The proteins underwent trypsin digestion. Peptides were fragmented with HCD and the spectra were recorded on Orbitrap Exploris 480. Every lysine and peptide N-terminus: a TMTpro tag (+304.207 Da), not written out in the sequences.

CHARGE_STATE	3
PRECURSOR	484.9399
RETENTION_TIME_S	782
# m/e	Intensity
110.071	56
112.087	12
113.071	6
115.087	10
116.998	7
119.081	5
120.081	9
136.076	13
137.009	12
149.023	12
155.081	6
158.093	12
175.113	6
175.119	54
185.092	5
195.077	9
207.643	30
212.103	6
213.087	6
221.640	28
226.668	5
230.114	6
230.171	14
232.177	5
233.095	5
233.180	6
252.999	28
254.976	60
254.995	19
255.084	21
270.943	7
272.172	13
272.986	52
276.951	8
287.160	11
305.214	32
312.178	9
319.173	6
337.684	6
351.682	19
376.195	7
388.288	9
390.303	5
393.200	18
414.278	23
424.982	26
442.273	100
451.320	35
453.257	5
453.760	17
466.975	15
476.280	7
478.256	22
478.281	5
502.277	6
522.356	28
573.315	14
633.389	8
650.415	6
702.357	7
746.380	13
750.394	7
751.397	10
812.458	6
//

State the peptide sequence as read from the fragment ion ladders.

Since the precursor at m/z 484.9399 has charge 3+, its neutral mass is 1451.798 Da.

Series: y; read from: C-terminus; start: water plus a proton (19.018):
y1 451.320: +432.302 = K(+304.21)
y2 522.356: +71.036 = A
y3 650.415: +128.059 = Q
Interval from the last y ion to the full peptide (MH+): 802.39 = residues left unassigned

From a start of one proton (1.007), the b ions read from the N-terminal end:
b1 442.273: +441.266 = H with the terminal +304.21
b2 573.315: +131.042 = M
b3 702.357: +129.042 = E

Between the cleavages of b 702.357 and y 650.415, by the precursor mass: 101.04 = T

Spectrum assigned to HMETQAK (calc. 1451.805 Da).

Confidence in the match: 99%
Annotated peaks: 110.071 = Imm-H, 221.640 = b1++, 287.160 = b2++, 305.214 = cleaved tag, 351.682 = b3++, 393.200 = b4-H2O++, 414.278 = a1, 442.273 = b1, 451.320 = y1, 522.356 = y2, 573.315 = b2, 633.389 = y3-NH3, 650.415 = y3, 702.357 = b3